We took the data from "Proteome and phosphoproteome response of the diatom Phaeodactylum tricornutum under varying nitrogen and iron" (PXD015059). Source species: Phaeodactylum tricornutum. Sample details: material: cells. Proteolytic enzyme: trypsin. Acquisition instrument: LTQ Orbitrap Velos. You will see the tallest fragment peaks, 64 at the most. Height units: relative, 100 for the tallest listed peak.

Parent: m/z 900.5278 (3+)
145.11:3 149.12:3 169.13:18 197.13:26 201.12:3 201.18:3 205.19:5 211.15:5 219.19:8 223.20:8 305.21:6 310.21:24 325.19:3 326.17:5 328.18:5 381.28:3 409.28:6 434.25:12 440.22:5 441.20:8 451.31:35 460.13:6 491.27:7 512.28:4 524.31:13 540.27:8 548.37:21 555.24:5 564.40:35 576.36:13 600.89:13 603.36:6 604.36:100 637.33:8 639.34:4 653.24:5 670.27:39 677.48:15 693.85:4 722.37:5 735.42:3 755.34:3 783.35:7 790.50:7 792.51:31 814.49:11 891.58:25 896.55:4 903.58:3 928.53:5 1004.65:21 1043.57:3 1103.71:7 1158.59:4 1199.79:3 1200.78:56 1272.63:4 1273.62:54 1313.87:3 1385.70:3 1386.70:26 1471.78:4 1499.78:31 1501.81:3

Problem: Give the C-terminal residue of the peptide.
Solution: Residue: lysine (K).

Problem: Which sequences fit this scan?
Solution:
- [+304.2054]-EGIPLNDDDLLPVLVDILK[+304.2054]	very high, 99%

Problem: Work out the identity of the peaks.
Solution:
169.13 → PV-CO internal
197.13 → PV internal
211.15 → IP internal
310.21 → LPV internal
328.18 → LVD internal
409.28 → PVLV internal
434.25 → b1+
451.31 → y1+
460.13 → NDDD internal
491.27 → b2+
524.31 → PVLVD internal
555.24 → PLNDD internal
564.40 → y2+
576.36 → a3+
600.89 → y8++
604.36 → b3+
670.27 → PLNDDD internal
677.48 → y3+
792.51 → y4+
814.49 → b5+
891.58 → y5+
928.53 → b6+
1004.65 → y6+
1043.57 → b7+
1103.71 → y7+
1158.59 → b8+
1200.78 → y8+
1273.62 → b9+
1313.87 → y9+
1386.70 → b10+
1471.78 → a11+
1499.78 → b11+

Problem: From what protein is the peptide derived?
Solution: Ferredoxin--nitrite reductase, chloroplastic (PTTT1_LOCUS13892, A0A8J9SIH4), residues 461 to 479.

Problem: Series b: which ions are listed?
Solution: b1, b2, b3, b5, b6, b7, b8, b9, b10 and b11.